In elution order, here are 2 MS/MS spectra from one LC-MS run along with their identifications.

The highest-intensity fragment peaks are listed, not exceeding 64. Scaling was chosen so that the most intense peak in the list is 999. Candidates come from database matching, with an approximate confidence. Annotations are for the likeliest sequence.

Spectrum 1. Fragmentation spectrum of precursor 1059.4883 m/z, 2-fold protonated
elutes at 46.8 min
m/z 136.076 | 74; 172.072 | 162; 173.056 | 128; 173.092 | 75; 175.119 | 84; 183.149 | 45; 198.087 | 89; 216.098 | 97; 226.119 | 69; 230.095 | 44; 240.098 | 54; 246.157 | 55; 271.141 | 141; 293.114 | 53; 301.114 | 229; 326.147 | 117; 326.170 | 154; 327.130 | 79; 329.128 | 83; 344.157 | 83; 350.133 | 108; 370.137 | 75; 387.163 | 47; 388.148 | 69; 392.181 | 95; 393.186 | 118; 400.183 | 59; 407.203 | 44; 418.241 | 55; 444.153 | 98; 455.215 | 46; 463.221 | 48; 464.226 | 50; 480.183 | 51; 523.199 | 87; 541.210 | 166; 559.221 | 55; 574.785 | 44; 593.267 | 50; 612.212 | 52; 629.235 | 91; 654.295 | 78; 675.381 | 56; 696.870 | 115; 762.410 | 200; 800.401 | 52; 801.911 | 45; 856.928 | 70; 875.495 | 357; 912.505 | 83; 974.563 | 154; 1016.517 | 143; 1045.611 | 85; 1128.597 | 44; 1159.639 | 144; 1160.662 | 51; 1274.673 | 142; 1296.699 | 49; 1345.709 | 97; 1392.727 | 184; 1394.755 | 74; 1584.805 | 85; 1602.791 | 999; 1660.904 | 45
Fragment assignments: 175.12 is y1+ +R, 246.16 is y2+ +A, 418.24 is y4+ +TA, 675.38 is y7+ +SGL, 762.41 is y8+ +S, 875.50 is y9+ +L, 974.56 is y10+ +V, 1159.64 is y12+ +NA, 1274.67 is y13+ +D, 1345.71 is y14+ +A, 1602.79 is y16+ +PC[+57.0215], 173.06 is b1+ +[+43.0058]-E, 301.11 is b2+ +Q, 388.15 is b3+ +S, 856.93 is y17-H2O++, 370.14 is b3-H2O+, 173.09 is int. TA, 198.09 is int. QS-H2O, 216.10 is int. QS, 226.12 is int. QP, 326.15 is int. QSQ-H2O, 329.13 is int. PC[+57.0215]A, 344.16 is int. QSQ, 400.18 is int. DNAV, 444.15 is int. PC[+57.0215]AD, 629.24 is int. PC[+57.0215]ADNA
Peptide: [+43.0058]-EQSQPC[+57.0215]ADNAVLSSGLTAAR (confidence 90%)
Theoretical neutral mass: 2116.9807 Da

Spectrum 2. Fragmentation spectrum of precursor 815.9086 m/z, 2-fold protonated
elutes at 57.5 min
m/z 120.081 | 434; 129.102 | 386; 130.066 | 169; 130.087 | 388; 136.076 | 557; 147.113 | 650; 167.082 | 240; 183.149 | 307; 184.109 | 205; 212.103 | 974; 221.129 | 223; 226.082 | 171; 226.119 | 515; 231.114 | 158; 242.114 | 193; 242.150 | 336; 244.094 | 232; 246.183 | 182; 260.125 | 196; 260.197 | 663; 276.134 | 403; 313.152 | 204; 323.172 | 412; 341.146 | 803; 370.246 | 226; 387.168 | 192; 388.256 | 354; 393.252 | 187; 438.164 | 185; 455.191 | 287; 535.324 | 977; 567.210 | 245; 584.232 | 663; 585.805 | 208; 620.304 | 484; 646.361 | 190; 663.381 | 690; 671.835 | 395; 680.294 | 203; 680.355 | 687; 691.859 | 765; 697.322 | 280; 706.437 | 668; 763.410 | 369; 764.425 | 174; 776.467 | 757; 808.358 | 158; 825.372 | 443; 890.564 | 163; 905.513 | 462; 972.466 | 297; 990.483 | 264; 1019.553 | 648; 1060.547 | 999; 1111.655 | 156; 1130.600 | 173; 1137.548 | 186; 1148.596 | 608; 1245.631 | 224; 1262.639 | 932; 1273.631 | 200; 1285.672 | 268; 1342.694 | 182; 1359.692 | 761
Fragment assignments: 147.11 is y1+ +K, 260.20 is y2+ +I, 388.26 is y3+ +Q, 535.32 is y4+ +F, 663.38 is y5+ +Q, 776.47 is y6+ +L, 905.51 is y7+ +E, 1019.55 is y8+ +N, 1148.60 is y9+ +E, 1262.64 is y10+ +N, 1359.69 is y11+ +P, 680.36 is y11++, 129.10 is y1-H2O+, 130.09 is y1-NH3+, 370.25 is y3-H2O+, 646.36 is y5-NH3+, 671.84 is y11-NH3++, 341.15 is int. PNE, 455.19 is int. PNEN, 584.23 is int. PNENE, 120.08 is immonium F
Peptide: [+43.0058]-DIPNENELQFQIK (confidence 99%)
Theoretical neutral mass: 1629.7999 Da

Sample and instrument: The sample originates from Homo sapiens. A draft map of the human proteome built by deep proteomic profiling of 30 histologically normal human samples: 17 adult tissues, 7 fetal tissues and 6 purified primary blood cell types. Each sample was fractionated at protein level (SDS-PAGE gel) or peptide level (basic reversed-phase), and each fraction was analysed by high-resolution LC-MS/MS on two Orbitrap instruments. The sample was digested using trypsin. Fragmentation mode: HCD.